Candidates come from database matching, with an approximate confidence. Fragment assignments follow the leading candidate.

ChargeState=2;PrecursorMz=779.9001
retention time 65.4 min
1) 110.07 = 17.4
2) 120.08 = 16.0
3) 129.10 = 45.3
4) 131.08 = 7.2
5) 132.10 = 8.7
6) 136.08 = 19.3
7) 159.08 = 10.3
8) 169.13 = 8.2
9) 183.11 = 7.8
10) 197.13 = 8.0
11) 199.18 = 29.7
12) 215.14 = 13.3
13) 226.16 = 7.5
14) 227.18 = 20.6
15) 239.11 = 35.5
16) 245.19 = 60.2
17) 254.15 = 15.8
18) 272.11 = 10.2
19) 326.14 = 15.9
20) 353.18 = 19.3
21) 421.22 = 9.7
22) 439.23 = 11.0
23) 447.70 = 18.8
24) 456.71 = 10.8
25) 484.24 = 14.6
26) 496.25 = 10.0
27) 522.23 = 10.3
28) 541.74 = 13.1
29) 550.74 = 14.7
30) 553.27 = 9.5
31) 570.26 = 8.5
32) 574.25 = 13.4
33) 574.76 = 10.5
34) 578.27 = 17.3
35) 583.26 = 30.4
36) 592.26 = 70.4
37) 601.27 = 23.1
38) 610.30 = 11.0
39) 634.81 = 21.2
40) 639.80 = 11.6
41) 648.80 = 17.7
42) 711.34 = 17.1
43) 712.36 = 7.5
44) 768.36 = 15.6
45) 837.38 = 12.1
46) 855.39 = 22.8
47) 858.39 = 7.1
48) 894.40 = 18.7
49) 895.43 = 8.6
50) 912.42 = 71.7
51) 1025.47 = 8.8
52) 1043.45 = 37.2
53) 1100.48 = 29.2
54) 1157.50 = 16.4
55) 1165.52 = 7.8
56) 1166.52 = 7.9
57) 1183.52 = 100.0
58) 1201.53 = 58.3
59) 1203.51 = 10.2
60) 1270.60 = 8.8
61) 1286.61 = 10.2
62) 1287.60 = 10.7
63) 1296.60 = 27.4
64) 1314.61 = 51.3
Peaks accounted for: 110.07 = immonium H, 131.08 = int(GT-CO), 132.10 = y1, 159.08 = int(GT), 197.13 = int(TL-H2O), 215.14 = int(TL), 227.18 = y2-H2O, 239.11 = b2, 245.19 = y2, 326.14 = b3, 421.22 = b4-H2O, 439.23 = b4, 447.70 = b11-H2O^2, 456.71 = b11^2, 496.25 = b5, 522.23 = b12^2, 541.74 = b13-H2O^2, 550.74 = b13^2, 553.27 = b6, 592.26 = b14-H2O^2, 601.27 = b14^2, 610.30 = b7, 648.80 = b15-H2O^2, 711.34 = b8, 768.36 = b9, 837.38 = b10-H2O, 855.39 = b10, 894.40 = b11-H2O, 912.42 = b11, 1043.45 = b12, 1100.48 = b13, 1183.52 = b14-H2O, 1201.53 = b14, 1286.61 = a15, 1296.60 = b15-H2O, 1314.61 = b15
Best match: THSLGGGTGSGMGTLLI - 0.50 / THSLGGGTGSGMGTLLL - 0.50

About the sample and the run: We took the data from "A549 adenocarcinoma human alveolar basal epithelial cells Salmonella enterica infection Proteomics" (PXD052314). Species listed for the study: Escherichia coli and Homo sapiens. Recorded for this sample: strain: A549; material: cells. The peptides under study were measured in the absence of a protease digestion step. MS2 spectra: HCD, acquired on Orbitrap Exploris 480.